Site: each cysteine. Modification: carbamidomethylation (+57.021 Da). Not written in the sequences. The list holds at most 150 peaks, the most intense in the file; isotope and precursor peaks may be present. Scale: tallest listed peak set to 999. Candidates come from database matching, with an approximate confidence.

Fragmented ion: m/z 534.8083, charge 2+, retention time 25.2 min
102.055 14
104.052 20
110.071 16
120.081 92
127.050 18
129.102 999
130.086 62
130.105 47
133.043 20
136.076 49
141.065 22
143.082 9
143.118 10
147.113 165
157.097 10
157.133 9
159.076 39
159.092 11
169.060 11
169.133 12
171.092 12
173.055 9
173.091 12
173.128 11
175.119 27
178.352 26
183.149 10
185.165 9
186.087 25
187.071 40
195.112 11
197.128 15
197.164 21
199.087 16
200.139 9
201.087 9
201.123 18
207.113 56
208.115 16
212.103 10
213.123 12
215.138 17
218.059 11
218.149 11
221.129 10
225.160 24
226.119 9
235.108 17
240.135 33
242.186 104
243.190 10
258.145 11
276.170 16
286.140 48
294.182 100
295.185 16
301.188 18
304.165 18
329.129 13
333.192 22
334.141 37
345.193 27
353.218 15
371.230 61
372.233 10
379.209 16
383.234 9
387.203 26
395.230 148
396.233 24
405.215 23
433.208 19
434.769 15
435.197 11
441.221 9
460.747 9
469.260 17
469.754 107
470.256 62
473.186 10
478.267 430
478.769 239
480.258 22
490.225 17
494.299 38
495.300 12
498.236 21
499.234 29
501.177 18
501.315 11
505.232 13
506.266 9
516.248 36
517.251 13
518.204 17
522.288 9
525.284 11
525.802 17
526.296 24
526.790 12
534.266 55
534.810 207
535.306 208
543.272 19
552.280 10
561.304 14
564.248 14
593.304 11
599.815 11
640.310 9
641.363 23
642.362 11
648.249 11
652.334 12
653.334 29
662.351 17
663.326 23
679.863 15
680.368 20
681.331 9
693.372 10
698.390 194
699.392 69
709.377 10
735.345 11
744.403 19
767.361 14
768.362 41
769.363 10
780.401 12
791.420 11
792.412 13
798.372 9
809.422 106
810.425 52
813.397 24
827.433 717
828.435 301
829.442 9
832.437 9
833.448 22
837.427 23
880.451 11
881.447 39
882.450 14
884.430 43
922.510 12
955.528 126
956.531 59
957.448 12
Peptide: IKEGFVTFK
Probability correct: 99%
Molecular formula: C52H81N11O13; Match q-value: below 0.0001; Order taken from the database: none
Identified fragments: [(102.06, "immonium E"), (120.08, "immonium F"), (129.10, "y1-H2O"), (130.09, "y1-NH3"), (130.11, "y1-H2O isotope"), (147.11, "y1"), (159.08, "int. EG-CO"), (169.06, "int. EG-H2O"), (173.13, "int. VT-CO"), (187.07, "int. EG"), (201.12, "int. VT"), (225.16, "b2-NH3"), (240.14, "int. KE-H2O"), (242.19, "b2"), (243.19, "b2 isotope"), (258.15, "int. KE"), (276.17, "y2-H2O"), (294.18, "y2"), (295.19, "y2 isotope"), (304.17, "int. GFV"), (334.14, "int. EGF"), (353.22, "b3-H2O"), (371.23, "b3"), (372.23, "b3 isotope"), (395.23, "y3"), (396.23, "y3 isotope"), (405.22, "y7-H2O++"), (433.21, "int. EGFV"), (469.26, "y8-H2O++"), (469.75, "y8-NH3++"), (470.26, "y8-NH3++ isotope"), (478.27, "y8++"), (478.77, "y8++ isotope"), (494.30, "y4"), (495.30, "y4 isotope"), (525.80, "precursor-H2O++"), (526.30, "precursor-NH3++"), (534.81, "precursor++"), (641.36, "y5"), (642.36, "y5 isotope"), (698.39, "y6"), (699.39, "y6 isotope"), (809.42, "y7-H2O"), (810.43, "y7-H2O isotope"), (827.43, "y7"), (828.44, "y7 isotope"), (829.44, "y7 2nd isotope"), (922.51, "b8"), (955.53, "y8"), (956.53, "y8 isotope")]

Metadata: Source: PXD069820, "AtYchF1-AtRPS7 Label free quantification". organism=Arabidopsis thaliana. Sample details: material: whole seedlings; time: 11 days old. The digest was prepared with trypsin. Instrument: Orbitrap Fusion Lumos (fragmentation by HCD).